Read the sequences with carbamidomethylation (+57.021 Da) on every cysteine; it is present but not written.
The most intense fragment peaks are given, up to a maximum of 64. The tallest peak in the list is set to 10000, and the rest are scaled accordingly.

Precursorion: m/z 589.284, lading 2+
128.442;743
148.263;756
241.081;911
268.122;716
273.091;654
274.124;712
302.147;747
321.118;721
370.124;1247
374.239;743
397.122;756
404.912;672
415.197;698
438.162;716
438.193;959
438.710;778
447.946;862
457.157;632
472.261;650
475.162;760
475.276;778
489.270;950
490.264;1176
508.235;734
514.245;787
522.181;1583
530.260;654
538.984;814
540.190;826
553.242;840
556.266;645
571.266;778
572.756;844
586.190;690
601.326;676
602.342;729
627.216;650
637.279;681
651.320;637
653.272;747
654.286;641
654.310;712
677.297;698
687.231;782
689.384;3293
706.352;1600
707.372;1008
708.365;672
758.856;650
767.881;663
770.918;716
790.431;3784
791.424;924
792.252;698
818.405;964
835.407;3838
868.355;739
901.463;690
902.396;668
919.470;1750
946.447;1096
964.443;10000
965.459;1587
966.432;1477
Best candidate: EEETSIDVAGK
Assignment confidence: high, 99%
Next best: none found
Mods: none; Molecular formula: C48H80N12O22; Calculated mass: 1176.5510 Da; Matched intensity: 20%; Backbone bonds with an ion: 6 of 10; From protein: Monocarboxylate transporter 1 (SLC16A1, P53985); Observed mass: 1176.553 Da
Annotated peaks:
128.442;743 unassigned
148.263;756 unassigned
241.081;911 b2-H2O
268.122;716 unassigned
273.091;654 unassigned
274.124;712 unassigned
302.147;747 unassigned
321.118;721 unassigned
370.124;1247 b3-H2O
374.239;743 y4
397.122;756 unassigned
404.912;672 unassigned
415.197;698 unassigned
438.162;716 unassigned
438.193;959 unassigned
438.710;778 unassigned
447.946;862 unassigned
457.157;632 unassigned
472.261;650 unassigned
475.162;760 unassigned
475.276;778 unassigned
489.270;950 y5
490.264;1176 unassigned
508.235;734 unassigned
514.245;787 unassigned
522.181;1583 unassigned
530.260;654 unassigned
538.984;814 unassigned
540.190;826 unassigned
553.242;840 unassigned
556.266;645 unassigned
571.266;778 unassigned
572.756;844 unassigned
586.190;690 unassigned
601.326;676 unassigned
602.342;729 y6
627.216;650 unassigned
637.279;681 unassigned
651.320;637 unassigned
653.272;747 unassigned
654.286;641 unassigned
654.310;712 unassigned
677.297;698 unassigned
687.231;782 unassigned
689.384;3293 y7
706.352;1600 unassigned
707.372;1008 unassigned
708.365;672 unassigned
758.856;650 unassigned
767.881;663 unassigned
770.918;716 unassigned
790.431;3784 y8
791.424;924 unassigned
792.252;698 unassigned
818.405;964 unassigned
835.407;3838 unassigned
868.355;739 unassigned
901.463;690 y9-H2O
902.396;668 unassigned
919.470;1750 y9
946.447;1096 unassigned
964.443;10000 unassigned
965.459;1587 unassigned
966.432;1477 unassigned

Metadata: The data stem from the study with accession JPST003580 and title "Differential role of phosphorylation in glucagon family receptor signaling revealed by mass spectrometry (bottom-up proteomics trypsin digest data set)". The sample was prepared from Homo sapiens. Conditions of this sample: strain: FreeStyle 293-F; material: cells; treatment: glucagon (1-29); dose: 1 µM; time: 10 min. Peptides were generated by digestion with trypsin.